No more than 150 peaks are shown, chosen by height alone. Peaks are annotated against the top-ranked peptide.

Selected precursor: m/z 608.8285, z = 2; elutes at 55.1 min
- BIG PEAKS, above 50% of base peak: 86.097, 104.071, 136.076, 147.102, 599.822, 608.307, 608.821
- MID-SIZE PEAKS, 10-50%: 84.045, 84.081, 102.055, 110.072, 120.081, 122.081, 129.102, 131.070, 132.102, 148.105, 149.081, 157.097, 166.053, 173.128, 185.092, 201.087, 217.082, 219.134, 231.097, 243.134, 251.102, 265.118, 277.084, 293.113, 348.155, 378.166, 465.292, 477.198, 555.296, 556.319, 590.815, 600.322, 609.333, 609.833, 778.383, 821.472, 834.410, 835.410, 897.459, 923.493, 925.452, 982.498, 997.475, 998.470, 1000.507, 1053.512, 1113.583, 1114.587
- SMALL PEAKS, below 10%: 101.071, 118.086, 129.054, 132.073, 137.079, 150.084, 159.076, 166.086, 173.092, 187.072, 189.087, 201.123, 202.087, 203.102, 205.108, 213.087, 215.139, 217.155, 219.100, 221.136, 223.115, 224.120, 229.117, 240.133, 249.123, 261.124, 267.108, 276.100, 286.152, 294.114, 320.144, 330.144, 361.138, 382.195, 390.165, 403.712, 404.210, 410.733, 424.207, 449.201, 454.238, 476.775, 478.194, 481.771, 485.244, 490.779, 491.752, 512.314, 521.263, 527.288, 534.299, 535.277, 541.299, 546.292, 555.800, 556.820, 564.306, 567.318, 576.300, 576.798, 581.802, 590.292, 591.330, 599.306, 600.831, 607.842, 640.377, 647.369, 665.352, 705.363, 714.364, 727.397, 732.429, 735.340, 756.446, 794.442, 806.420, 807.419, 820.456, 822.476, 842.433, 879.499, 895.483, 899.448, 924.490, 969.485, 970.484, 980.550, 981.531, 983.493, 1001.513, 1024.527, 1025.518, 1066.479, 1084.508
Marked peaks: immonium E-H2O = 84.05 | immonium L/I = 86.10 | immonium Q = 101.07 | immonium E = 102.06 | y1 = 118.09 | y2 = 217.16 | b2 = 286.15 | b9-H2O^2 = 491.75 | b4 = 512.31 | parent-H2O^2 = 599.82 | parent-H2O^2 isotope = 600.32 | b5 = 640.38 | b7 = 842.43 | b9-H2O = 982.50 | b9-H2O isotope = 983.49 | b9 = 1000.51 | b9 isotope = 1001.51
Best candidate: REILQSDGTVV
Certainty: good, 85%
PTMs: none; Monoisotopic mass: 1215.6459 Da; Precursor mass error: -2.8 ppm; Explained intensity: 13%; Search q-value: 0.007; Protein match: Nuclear factor of activated T-cells 5 (NFAT5, O94916); Taxon: Homo sapiens; Neutral mass: 1215.642 Da; Order taken from the database: R1-E2, S6-D7, G8-T9

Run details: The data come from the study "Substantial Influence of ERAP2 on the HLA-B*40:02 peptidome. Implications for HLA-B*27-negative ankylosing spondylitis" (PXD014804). Species sampled: Homo sapiens. The sample: strain: HMy2.C1R transfected with HLA-B*40:02; material: B lymphoblastoid cells; extract: HLA class I-bound peptides (W6/32 immunoaffinity, acid elution). The spectra come from peptides that were not subjected to protease digestion. Note that the data were acquired on Q Exactive with HCD fragmentation.